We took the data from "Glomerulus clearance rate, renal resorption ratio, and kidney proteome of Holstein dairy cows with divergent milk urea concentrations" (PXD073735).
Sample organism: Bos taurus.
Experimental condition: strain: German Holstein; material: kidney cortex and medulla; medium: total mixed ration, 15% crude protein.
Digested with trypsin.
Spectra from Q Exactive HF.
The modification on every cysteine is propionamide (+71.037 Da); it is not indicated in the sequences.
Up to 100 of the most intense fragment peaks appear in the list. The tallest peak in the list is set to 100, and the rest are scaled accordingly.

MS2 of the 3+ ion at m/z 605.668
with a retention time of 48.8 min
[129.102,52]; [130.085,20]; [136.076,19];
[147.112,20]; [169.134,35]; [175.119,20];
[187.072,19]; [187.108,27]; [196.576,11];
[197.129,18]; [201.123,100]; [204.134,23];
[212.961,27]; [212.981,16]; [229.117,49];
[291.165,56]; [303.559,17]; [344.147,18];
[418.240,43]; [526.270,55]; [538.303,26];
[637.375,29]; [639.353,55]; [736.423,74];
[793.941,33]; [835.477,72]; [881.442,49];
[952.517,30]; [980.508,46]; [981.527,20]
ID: DLDPARVNVPVIGGHAGK (probable)
Modifications: none
Molecular formula: C79H131N25O24
Theoretical neutral mass: 1813.9799 Da
Matched intensity: 81%
Source protein: Malate dehydrogenase, mitochondrial (MDH2, Q32LG3)
Assignments:
  129.102 y1-18
  130.085 y1-17
  147.112 y1
  169.134 int VP-28
  187.108 y2-17
  197.129 int VP
  201.123 a2
  204.134 y2
  229.117 b2
  344.147 b3
  418.240 y9^2
  526.270 y6
  538.303 int PARVN
  637.375 int PARVNV
  639.353 y7
  736.423 y15^2
  793.941 y16^2
  835.477 y9
  881.442 b8
  952.517 a9
  980.508 b9